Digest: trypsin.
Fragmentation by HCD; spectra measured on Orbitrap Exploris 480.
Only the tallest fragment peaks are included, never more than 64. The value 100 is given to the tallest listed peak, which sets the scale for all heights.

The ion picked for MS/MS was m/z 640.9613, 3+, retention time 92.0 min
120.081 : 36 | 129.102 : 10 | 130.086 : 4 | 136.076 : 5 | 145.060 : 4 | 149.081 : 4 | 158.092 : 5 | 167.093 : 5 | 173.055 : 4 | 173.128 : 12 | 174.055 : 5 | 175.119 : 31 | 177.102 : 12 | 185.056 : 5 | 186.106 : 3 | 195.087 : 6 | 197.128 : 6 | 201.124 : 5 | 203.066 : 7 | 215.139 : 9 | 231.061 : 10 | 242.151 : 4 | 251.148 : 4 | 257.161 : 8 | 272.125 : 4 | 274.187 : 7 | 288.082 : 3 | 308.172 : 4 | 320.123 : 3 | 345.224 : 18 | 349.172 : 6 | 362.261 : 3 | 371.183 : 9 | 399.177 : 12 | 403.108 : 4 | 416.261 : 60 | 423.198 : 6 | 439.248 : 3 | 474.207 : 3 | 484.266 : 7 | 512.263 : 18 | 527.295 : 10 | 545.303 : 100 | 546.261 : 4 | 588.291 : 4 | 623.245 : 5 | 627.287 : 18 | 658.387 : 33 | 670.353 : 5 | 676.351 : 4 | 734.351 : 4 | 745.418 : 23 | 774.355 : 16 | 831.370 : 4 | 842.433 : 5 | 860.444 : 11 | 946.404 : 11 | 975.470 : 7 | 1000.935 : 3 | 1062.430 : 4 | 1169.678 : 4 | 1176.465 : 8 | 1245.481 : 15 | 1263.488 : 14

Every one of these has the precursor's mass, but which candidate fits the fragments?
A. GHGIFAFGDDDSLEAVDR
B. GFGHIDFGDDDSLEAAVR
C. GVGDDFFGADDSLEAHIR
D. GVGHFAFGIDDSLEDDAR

Choice B (GFGHIDFGDDDSLEAAVR). Number of matched b and y ions: 3 for A, 17 for B, 1 for C and 1 for D.

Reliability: 0.99
Ions assigned: 120.081 is imm(F); 145.060 is int(GD-28); 158.092 is y1-17; 167.093 is int(GH-28); 173.055 is int(GD); 173.128 is int(SL-28); 175.119 is y1; 177.102 is a2; 185.056 is int(DS-18); 195.087 is int(GH); 201.124 is int(SL); 203.066 is int(DS); 231.061 is int(DD); 242.151 is int(AAV); 251.148 is int(HI); 257.161 is y2-17; 272.125 is int(EAA); 274.187 is y2; 288.082 is int(GDD); 308.172 is int(GHI); 320.123 is int(DFG); 345.224 is y3; 371.183 is a4; 399.177 is b4; 403.108 is int(GDDD); 416.261 is y4; 423.198 is int(GHID); 484.266 is a5; 512.263 is b5; 527.295 is y5-18; 545.303 is y5; 623.245 is b12-18^2; 627.287 is b6; 658.387 is y6; 745.418 is y7; 774.355 is b7; 831.370 is b8; 842.433 is y8-18; 860.444 is y8; 946.404 is b9; 975.470 is y9; 1176.465 is b11; 1245.481 is b12-18; 1263.488 is b12